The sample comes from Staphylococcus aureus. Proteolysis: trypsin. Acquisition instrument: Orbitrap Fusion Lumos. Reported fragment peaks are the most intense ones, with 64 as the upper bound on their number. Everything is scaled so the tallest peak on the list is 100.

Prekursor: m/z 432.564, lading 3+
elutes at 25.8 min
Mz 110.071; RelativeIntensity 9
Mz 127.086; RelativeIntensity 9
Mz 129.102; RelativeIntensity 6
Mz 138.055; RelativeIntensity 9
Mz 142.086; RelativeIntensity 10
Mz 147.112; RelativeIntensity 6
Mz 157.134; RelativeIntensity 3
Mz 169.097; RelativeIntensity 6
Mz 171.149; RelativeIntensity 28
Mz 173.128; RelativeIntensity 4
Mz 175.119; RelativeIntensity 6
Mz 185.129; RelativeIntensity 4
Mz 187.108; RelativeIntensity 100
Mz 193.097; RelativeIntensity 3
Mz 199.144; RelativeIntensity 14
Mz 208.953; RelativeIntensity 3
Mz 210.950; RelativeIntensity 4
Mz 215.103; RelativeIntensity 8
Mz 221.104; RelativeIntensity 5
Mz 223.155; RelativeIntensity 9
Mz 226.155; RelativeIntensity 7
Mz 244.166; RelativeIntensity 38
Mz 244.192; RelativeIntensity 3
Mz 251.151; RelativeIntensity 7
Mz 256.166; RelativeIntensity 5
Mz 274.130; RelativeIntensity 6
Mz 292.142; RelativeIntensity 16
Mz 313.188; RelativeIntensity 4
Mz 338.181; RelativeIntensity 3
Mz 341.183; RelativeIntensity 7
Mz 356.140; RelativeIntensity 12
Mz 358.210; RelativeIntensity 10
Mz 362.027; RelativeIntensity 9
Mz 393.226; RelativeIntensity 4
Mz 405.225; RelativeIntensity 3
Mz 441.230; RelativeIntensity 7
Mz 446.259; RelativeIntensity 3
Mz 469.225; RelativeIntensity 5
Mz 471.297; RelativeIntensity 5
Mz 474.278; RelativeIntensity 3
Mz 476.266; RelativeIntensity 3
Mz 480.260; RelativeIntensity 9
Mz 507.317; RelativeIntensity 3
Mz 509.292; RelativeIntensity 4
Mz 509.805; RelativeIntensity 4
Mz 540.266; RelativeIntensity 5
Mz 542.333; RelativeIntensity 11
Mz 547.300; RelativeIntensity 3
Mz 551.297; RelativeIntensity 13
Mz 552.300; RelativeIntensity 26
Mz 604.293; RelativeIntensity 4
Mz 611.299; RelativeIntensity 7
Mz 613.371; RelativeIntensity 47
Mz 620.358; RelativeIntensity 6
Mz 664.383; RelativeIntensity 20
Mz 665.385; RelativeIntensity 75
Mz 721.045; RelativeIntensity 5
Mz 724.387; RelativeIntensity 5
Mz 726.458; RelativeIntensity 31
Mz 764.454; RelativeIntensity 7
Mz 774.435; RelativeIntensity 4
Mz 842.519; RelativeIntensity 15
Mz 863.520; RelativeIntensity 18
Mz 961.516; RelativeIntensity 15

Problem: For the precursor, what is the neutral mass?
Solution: M = (m/z − 1.00728) × 3 = 1294.670 Da.

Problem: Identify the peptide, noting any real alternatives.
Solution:
1. DVAM[+15.9949]HIAAINPK (confidence 99%)

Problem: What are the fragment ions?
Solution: y1+ = 147.11 | y2+ = 244.17 | y3+ = 358.21 | y4+ = 471.30 | y5+ = 542.33 | y6+ = 613.37 | y7+ = 726.46 | y8+ = 863.52 | b2+ = 215.10 | y1-H2O+ = 129.10 | y2-H2O+ = 226.16 | y3-NH3+ = 341.18 | a2+ = 187.11 | internal IAA = 256.17 | internal AM[+15.9949]H = 356.14 | internal HIAA = 393.23 | internal AM[+15.9949]HI = 469.23 | H immonium = 110.07

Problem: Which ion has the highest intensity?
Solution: The ion at m/z 187.108 is a2+, corresponding to the first 2 residues (DV), charge 1+, minus CO.

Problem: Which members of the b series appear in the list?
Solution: b2.